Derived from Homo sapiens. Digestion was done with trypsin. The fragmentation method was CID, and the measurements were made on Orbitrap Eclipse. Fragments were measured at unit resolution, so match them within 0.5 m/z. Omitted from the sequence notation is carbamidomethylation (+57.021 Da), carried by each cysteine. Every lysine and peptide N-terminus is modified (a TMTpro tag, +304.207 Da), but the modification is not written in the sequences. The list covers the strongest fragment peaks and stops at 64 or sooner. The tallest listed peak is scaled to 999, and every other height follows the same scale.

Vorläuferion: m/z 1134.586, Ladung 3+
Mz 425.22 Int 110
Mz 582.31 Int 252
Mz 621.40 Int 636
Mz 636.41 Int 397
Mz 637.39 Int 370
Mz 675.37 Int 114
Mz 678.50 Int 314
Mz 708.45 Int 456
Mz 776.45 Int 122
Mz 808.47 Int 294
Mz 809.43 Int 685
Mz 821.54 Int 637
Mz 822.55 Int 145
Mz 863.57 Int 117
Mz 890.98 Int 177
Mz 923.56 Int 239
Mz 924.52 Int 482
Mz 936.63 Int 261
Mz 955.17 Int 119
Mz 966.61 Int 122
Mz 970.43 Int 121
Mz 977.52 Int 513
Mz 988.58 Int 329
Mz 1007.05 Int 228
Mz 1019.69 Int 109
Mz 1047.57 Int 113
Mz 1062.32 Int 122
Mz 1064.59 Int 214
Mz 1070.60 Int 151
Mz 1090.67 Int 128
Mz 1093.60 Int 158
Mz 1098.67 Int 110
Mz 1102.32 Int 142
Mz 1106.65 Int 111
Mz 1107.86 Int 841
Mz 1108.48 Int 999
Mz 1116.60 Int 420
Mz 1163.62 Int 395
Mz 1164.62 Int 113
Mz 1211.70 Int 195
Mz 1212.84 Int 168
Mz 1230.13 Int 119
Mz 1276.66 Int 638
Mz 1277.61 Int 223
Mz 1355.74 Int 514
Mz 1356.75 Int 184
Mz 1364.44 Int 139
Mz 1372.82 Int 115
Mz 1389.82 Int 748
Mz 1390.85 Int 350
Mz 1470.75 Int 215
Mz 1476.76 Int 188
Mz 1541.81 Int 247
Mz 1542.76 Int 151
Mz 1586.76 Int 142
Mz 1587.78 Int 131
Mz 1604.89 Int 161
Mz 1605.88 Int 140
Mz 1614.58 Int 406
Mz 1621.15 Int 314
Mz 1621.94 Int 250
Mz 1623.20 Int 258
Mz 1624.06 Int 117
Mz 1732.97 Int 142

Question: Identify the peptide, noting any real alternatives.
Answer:
1. LQETSNWLLSQQQADGSFQDLSPVIHR (99%)

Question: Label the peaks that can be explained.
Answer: {"y3": 425.22, "y5": 621.40, "y6": 708.45, "y7": 821.54, "y8": 936.63, "y9": 1064.59, "y10": 1211.70, "y12": 1355.74, "y12++": 678.50, "y13": 1470.75, "y14": 1541.81, "y18++": 1007.05, "y21+++": 809.43, "y24++": 1364.44, "b3": 675.37, "b4": 776.45, "b5": 863.57, "b6": 977.52, "b7": 1163.62, "b7++": 582.31, "b8": 1276.66, "b9": 1389.82, "b10": 1476.76, "b11": 1604.89, "b12": 1732.97, "b14++": 966.61, "b26++": 1614.58, "y9-NH3": 1047.57, "b9-NH3": 1372.82, "y7 13C": 822.55, "b7 13C": 1164.62, "y10 13C": 1212.84, "b8 13C": 1277.61, "y12 13C": 1356.75, "b9 13C": 1390.85, "y14 13C": 1542.76, "b11 13C": 1605.88}

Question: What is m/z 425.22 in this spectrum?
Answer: The peak at m/z 425.22 belongs to y3, i.e. the last 3 residues (IHR), charge 1+.

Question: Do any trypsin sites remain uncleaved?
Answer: None present.

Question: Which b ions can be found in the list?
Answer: b3, b4, b5, b6, b7, b8, b9, b10, b11, b12, b14 and b26.